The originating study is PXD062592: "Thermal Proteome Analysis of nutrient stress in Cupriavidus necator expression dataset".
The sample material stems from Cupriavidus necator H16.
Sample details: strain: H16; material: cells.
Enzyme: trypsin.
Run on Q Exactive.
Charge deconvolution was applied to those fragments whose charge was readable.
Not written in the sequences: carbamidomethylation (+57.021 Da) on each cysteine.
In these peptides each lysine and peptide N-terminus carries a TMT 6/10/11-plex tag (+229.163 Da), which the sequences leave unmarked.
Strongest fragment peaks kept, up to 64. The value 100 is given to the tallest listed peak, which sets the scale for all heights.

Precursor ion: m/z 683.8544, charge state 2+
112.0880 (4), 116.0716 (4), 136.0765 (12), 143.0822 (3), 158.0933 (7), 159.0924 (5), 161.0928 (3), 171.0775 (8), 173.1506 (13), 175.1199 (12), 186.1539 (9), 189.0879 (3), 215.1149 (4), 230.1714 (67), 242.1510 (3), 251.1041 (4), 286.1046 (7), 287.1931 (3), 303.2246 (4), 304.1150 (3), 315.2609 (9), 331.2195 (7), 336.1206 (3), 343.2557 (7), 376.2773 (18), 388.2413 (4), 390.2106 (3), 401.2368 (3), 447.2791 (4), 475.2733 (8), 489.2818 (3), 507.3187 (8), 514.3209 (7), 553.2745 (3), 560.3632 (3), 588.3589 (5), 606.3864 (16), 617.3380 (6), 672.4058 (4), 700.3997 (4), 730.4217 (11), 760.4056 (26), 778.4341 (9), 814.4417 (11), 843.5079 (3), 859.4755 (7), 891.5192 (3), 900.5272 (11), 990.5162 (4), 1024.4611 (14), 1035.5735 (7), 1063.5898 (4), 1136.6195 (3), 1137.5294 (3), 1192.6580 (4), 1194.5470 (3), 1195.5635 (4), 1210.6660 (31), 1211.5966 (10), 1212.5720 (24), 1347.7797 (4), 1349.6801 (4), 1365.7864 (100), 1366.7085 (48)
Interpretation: IGNWNYGTGR
Match probability: 0.90
PTMs: only the fixed ones; Formula: C58[13C]4H92N17[15N]O17; Theoretical neutral mass: 1365.6992 Da; Share of listed intensity explained: 34%; Neutral mass: 1365.694 Da; Order taken from the database: G2-N3, G7-G9
Ions assigned:
175.1199  y1
390.2106  y4
553.2745  y5
1024.4611  y9
343.2557  b1
514.3209  b3
700.3997  b4
814.4417  b5
158.0933  y1-NH3
215.1149  y2-NH3
315.2609  a1
672.4058  a4
1366.7085  prec
112.0880  immonium R-NH3
136.0765  immonium Y
159.0924  immonium W
230.1714  cleaved tag